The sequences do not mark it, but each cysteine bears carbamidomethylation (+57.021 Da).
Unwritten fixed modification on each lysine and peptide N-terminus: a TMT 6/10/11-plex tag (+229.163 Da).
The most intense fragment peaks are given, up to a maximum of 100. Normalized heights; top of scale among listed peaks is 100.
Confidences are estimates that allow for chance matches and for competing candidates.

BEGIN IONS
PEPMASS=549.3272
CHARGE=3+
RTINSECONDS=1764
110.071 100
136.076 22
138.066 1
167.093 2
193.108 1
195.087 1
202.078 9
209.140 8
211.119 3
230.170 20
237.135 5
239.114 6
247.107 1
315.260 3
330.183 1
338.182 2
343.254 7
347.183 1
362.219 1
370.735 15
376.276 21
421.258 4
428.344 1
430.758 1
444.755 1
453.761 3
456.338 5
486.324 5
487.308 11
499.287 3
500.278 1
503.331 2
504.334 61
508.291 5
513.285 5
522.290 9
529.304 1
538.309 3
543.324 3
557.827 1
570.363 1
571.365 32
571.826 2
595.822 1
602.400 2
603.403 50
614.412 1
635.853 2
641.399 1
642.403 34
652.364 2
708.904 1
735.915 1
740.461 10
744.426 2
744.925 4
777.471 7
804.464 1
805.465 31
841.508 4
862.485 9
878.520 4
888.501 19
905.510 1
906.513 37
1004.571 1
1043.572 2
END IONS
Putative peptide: LIDAYTHVQK
Conf.: 99%
Other possibilities: none
Modified residues: only the fixed ones | Calculated monoisotopic mass: 1644.9605 Da | Precursor error: -0.4 ppm | Matched intensity: 90% | Cleavages seen: 9 of 9 | Neutral mass: 1644.960 Da
Fragment ions:
110.071	immonium H
136.076	immonium Y
209.140	internal-HV-CO
211.119	internal-TH-CO
230.170	cleaved tag
237.135	internal-HV
239.114	internal-TH
315.260	a1
338.182	internal-THV
343.254	b1
362.219	y4-NH3++
370.735	y4++
376.276	y1
421.258	y5++
428.344	a2
456.338	b2
486.324	y2-H2O
487.308	y2-NH3
504.334	y2
513.285	b7-H2O++
522.290	b7++
529.304	y7-H2O++
538.309	y7++
543.324	parent-H2O+++
571.365	b3
571.826	b8++
595.822	y8++
603.403	y3
635.853	b9++
642.403	b4
652.364	y9++
740.461	y4
777.471	a5
805.465	b5
841.508	y5
878.520	a6
888.501	b6-H2O
906.513	b6
1004.571	y6
1043.572	b7

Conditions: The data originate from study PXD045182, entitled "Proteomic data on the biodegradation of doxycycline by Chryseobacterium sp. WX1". Sample: Chryseobacterium sp. P567. Cells lysed in 8 M urea/1% SDS with sonication, BCA quantified, reduced, alkylated, digested; peptides TMT-labelled, pooled, fractionated by high-pH C18 UPLC; fractions analysed on Orbitrap Exploris 480. Sample details: strain: WX1; material: cells; time: 24 h; medium: doxycycline degradation medium. Enzyme used for proteolysis: trypsin. Note that the data were acquired on Orbitrap Exploris 480 with HCD fragmentation.